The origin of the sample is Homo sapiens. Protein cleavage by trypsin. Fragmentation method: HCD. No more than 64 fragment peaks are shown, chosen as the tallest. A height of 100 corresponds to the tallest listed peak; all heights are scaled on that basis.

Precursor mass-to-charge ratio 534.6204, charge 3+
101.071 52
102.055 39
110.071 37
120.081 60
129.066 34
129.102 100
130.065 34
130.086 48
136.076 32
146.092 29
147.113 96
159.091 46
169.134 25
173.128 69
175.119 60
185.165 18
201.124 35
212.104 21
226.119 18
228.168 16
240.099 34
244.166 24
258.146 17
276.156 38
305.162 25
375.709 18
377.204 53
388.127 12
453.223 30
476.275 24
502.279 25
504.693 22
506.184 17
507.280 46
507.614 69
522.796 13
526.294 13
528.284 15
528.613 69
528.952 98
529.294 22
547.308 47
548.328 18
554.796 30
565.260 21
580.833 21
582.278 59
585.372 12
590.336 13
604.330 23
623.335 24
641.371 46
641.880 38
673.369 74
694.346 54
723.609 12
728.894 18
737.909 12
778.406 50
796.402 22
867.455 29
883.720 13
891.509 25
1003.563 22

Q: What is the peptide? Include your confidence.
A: QQWRPVLM(ox)AVTEK (prob. 0.99)

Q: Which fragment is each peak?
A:
a1 101.071
immonium E 102.055
y1-H2O 129.102
y1-NH3 130.086
y1 147.113
immonium W 159.091
internal-VT-CO 173.128
internal-VT 201.124
b2-NH3 240.099
y2-H2O 258.146
y2 276.156
y3 377.204
y4 476.275
y9^2 502.279
b8^2 528.284
prec-H2O^3 528.613
prec-NH3^3 528.952
y5-H2O 529.294
y5 547.308
b9-H2O^2 554.796
b4-NH3 582.278
b10-H2O^2 604.330
y11-CH4SO^2 641.371
y11^2 673.369
y6 694.346
b6-NH3 778.406

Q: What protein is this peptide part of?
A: Beta-2-syntrophin (SNTB2, Q13425), residues 343 to 355.